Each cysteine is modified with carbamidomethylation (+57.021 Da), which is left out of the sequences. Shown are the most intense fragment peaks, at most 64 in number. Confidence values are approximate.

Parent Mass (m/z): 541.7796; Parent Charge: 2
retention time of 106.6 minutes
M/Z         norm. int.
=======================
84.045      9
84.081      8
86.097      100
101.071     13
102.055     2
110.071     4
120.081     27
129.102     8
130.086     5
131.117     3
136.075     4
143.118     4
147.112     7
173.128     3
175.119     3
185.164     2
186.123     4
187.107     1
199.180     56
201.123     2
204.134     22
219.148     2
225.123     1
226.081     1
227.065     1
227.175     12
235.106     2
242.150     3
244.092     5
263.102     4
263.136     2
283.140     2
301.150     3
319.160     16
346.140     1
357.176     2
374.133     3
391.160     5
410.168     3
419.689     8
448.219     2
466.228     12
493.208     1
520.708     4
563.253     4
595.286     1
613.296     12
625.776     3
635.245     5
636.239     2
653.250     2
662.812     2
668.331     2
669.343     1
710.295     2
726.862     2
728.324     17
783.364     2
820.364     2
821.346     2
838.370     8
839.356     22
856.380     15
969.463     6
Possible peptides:
1) LLQDFFN[+0.9840]GK	very high, 99%
PTMs: deamidation on N7
Calculated mass: 1081.5444 Da
Intensity explained: 84%
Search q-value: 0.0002
Order taken from the database: none
Interpreted peaks: 84.045: Q-NH3 immonium | 84.081: K-NH3 immonium | 86.097: L/I immonium | 101.071: Q immonium | 120.081: F immonium | 129.102: y1-H2O | 130.086: y1-NH3 | 147.112: y1 | 186.123: y2-H2O | 187.107: y2-NH3 | 199.180: a2 | 204.134: y2 | 227.175: b2 | 235.106: internal DF-CO | 242.150: internal LQ | 244.092: internal QD | 263.102: internal DF | 301.150: y3-H2O | 319.160: y3 | 357.176: internal LQD | 391.160: internal QDF | 410.168: internal DFF | 419.689: y7-H2O 2+ | 448.219: y4-H2O | 466.228: y4 | 613.296: y5 | 728.324: y6 | 838.370: y7-H2O | 839.356: y7-NH3 | 856.380: y7 | 969.463: y8

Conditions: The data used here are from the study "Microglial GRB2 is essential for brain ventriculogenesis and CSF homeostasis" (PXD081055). The biological source of the sample is Mus musculus. Sample conditions: material: whole brain; genotype: wild type (Grb2 fl/fl control). Proteolytic enzyme: trypsin. MS/MS on Q Exactive Plus, fragmentation by HCD.